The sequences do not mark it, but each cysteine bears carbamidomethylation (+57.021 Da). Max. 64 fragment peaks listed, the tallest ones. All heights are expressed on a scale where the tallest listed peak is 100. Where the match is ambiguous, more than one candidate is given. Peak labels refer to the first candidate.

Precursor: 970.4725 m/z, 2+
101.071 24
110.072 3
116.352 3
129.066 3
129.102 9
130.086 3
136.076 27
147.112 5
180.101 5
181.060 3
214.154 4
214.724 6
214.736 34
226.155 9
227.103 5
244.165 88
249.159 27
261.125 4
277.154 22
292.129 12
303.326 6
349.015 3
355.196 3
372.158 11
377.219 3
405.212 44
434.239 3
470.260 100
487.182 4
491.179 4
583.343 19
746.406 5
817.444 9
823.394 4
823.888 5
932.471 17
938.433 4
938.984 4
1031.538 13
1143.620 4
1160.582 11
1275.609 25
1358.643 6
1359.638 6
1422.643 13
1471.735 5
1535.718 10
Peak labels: y(1) +K = 147.112, y(2) +P = 244.165, y(4) +PE = 470.260, y(5) +I = 583.343, y(6) +Y = 746.406, y(7) +A = 817.444, y(8) +D = 932.471, y(9) +V = 1031.538, y(10) +E = 1160.582, y(11) +D = 1275.609, y(12) +M(ox) = 1422.643, y(13) +L = 1535.718, b(2) +IY = 277.154, b(3) +Q = 405.212, y(1)-H2O = 129.102, y(1)-NH3 = 130.086, y(2)-H2O = 226.155, y(3)-H2O = 355.196, y(12)-CH4SO = 1358.643, y(13)-CH4SO = 1471.735, y(14)-H2O²⁺ = 823.394, y(14)-NH3²⁺ = 823.888, a(2) = 249.159, a(3) = 377.219, internal PE = 227.103, internal LM(ox) = 261.125, internal YQ = 292.129, internal M(ox)DEV = 491.179, Imm-Q = 101.071, Imm-Y = 136.076, y(12)-CH4SO+i = 1359.638
Best hit: IYQLM(ox)DEVDAYIPEPK
Reliability: 0.99
Alternative assignments: none
Elemental formula: C88H134N18O29S
Calculated mass: 1938.9285 Da
Error: +1.0 ppm
Intensity explained: 84%
Bonds covered: 13 of 15
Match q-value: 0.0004
Measured neutral mass: 1938.930 Da

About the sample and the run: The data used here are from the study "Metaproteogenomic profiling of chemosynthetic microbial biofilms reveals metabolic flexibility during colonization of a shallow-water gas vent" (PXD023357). Metaproteogenomic study of filamentous chemosynthetic microbial biofilms at a shallow-water CO2/H2S gas vent, comparing a young biofilm (grown 4 days on glass slides) with an established filament community on rocks. One sample of each stage was analysed by label-free metaproteomics, with metagenomes used for protein identification. Sample details: organism: microbial mat metagenome (Epsilon- and Gammaproteobacteria); material: filamentous microbial biofilm; setting: shallow-water marine gas vent, about 3 m depth; extract: total protein, Laemmli buffer and urea, in-gel trypsin digest; method: label-free nanoLC-MS/MS, C18, Q Exactive HF, data-dependent acquisition. The protease here was trypsin.